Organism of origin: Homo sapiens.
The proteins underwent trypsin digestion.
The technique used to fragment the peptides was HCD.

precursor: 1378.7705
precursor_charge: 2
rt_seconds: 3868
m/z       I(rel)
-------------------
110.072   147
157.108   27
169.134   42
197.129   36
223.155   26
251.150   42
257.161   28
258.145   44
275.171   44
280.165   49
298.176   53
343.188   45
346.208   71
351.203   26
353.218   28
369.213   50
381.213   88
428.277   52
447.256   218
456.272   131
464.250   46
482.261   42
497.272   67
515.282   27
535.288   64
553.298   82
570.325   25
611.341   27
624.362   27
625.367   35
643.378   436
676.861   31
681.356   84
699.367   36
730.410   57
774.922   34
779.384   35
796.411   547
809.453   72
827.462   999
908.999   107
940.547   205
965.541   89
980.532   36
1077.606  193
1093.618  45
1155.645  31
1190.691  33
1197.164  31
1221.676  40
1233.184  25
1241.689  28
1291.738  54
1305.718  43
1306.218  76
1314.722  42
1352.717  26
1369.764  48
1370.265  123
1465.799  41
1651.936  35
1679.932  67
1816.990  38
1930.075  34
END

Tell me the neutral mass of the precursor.
Computed: 2755.526 Da. Method: (m/z − 1.00728) × 2.

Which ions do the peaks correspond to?
827.462  y8
796.411  b7
643.378  y6
447.256  y4
940.547  y9
1077.606  y10
110.072  imm(H)
456.272  b3
1370.265  precursor-NH3++
908.999  b16++
965.541  b17++
381.213  PSPV internal
553.298  PSPVTA internal
1306.218  b24++ M+1
809.453  y8-H2O
346.208  y3
1679.932  b15
497.272  PVTAQ internal
730.410  y7
1291.738  y12
298.176  LPS internal
428.277  a3
369.213  PVTA internal
280.165  LPS-H2O internal
1369.764  precursor-H2O++
1093.618  b10
343.188  b2
258.145  y2-NH3
275.171  y2
1305.718  b24++
251.150  IH internal
169.134  PV-CO internal
482.261  PSPVT internal
1465.799  b13
1221.676  b11
1816.990  b16
980.532  b9
197.129  PV internal
625.367  y6-H2O
779.384  b7-NH3
1651.936  a15
1930.075  b17
774.922  b14-H2O++
1190.691  y11
676.861  b12++
1197.164  b22-H2O++
1155.645  b21++
1241.689  b23++
257.161  y2-H2O
624.362  b5
223.155  IH-CO internal
1352.717  b12
1233.184  b23-NH3++

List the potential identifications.
RWLPAGDALLQMITIHLPSPVTAQK (confident)

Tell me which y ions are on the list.
y2, y3, y4, y6, y7, y8, y9, y10, y11 and y12.

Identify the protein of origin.
Elongation factor 2 (EEF2, P13639), residues 342 to 366.

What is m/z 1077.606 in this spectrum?
m/z 1077.606 is identified as y10, representing the last 10 residues (HLPSPVTAQK), charge 1+.

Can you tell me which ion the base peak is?
The ion y8 accounts for m/z 827.462: the last 8 residues (PSPVTAQK), charge 1+.